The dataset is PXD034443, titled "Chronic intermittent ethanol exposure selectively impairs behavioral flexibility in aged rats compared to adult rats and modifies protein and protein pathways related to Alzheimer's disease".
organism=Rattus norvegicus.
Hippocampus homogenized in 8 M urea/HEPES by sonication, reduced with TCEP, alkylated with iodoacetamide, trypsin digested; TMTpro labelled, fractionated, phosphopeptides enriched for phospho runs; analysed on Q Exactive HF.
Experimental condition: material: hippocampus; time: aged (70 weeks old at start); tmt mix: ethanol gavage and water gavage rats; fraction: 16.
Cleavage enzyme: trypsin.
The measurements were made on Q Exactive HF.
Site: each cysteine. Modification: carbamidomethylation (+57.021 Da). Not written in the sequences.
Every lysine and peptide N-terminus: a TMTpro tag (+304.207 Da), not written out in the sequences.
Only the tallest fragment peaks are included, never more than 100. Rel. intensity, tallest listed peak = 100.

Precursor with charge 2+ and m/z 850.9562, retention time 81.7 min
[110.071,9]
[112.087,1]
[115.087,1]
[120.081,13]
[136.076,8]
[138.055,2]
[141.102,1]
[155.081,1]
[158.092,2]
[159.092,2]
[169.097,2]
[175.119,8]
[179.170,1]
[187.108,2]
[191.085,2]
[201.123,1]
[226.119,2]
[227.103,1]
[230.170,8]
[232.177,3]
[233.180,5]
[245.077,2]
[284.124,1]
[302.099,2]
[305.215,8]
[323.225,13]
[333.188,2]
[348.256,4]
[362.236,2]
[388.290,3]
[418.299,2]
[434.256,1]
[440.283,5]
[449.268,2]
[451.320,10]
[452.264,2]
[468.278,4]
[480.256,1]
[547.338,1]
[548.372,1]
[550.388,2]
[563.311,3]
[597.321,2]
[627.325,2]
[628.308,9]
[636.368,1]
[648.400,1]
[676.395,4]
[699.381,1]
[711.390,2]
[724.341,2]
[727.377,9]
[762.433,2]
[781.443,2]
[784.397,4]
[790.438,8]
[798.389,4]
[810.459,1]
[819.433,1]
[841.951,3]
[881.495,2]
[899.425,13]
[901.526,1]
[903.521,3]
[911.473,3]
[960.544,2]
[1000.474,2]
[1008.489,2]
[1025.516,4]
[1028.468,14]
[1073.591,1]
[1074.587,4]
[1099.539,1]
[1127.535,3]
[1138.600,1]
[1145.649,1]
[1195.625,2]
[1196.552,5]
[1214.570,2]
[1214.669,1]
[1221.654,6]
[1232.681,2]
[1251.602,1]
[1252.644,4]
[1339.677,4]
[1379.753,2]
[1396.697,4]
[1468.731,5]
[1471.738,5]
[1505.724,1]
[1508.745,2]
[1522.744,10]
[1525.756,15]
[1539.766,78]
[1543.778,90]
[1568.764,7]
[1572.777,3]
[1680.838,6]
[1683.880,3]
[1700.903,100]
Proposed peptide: GSGGLNLGNFFASR (fairly confident)
Modified residues: only the fixed ones
Calculated mass: 1699.8967 Da
Error: +0.7 ppm
Backbone bonds with an ion: 12 of 13
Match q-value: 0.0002
Taxon: Rattus norvegicus
Residues whose order the peaks leave open: A12-S13
Interpreted peaks:
y1	175.119
y3	333.188
y4	480.256
y5	627.325
y7	798.389
y8	911.473
y9	1025.516
y10	1138.600
y11	1195.625
y12	1252.644
y13	1339.677
b1	362.236
b2	449.268
b4	563.311
b5	676.395
b6	790.438
b7	903.521
b8	960.544
b9	1074.587
b10	1221.654
y1-NH3	158.092
y6-NH3	724.341
y9-NH3	1008.489
a5	648.400
precursor-H2O(2+)	841.951
precursor	1700.903
imm(R-NH3)	112.087
imm(F)	120.081
cleaved tag	305.215